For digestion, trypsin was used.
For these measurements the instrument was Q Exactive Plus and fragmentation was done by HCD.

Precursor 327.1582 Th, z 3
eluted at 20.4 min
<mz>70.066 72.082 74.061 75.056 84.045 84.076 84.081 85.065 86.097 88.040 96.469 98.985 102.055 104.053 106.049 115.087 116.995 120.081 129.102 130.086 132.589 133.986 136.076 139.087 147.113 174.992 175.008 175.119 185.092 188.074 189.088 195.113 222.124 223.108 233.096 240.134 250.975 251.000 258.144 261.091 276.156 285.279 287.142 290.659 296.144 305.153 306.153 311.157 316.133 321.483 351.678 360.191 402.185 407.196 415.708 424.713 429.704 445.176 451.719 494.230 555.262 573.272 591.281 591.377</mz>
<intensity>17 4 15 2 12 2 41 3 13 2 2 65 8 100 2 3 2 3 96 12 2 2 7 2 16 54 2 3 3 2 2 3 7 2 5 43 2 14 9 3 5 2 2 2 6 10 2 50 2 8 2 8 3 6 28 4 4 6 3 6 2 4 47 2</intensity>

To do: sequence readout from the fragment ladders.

The precursor's neutral mass is 978.453 Da, given m/z 327.1582 and charge 3+.

y series, read from the C-terminus, starting from water plus a proton (19.018):
y1 147.113: +128.095 = K
y2 276.156: +129.043 = E
y3 407.196: +131.040 = M
y4 494.230: +87.034 = S
y5 591.281: +97.051 = P
From: last y ion; to: whole peptide (MH+); difference: 388.18 = a stretch that the mass alone does not identify

In the b series, reading runs from the N-terminus and begins at a proton (1.007):
b2 261.091: +260.084 = perhaps E + M (order unknown)
b? 573.272: +312.181 = a stretch that the mass alone does not identify
From the last b ion up to MH+ less water: 388.18 = a stretch that the mass alone does not identify

b 261.091 plus y 591.281 differs from the neutral mass plus two protons by 128.10 = K

These singly charged ions give only part of the sequence: <260.084>KPSMEK.

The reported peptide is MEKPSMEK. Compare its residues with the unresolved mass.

260.084: ME, 260.083 by calculation
Calculated mass 978.451 Da; observed 978.453 Da.

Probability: 0.99
Fragment ions: 70.066: imm(P); 74.061: y1++; 84.045: imm(E-H2O); 84.081: imm(K-NH3); 102.055: imm(E); 104.053: imm(M); 129.102: y1-H2O; 130.086: y1-NH3; 147.113: y1; 233.096: a2; 258.144: y2-H2O; 261.091: b2; 276.156: y2; 287.142: b5++; 296.144: y5++; 316.133: internal-PSM; 321.483: precursor-NH3+++; 351.678: y6-NH3++; 360.191: y6++; 407.196: y3; 415.708: y7-H2O++; 424.713: y7++; 445.176: internal-PSME; 494.230: y4; 555.262: b5-H2O; 573.272: b5; 591.281: y5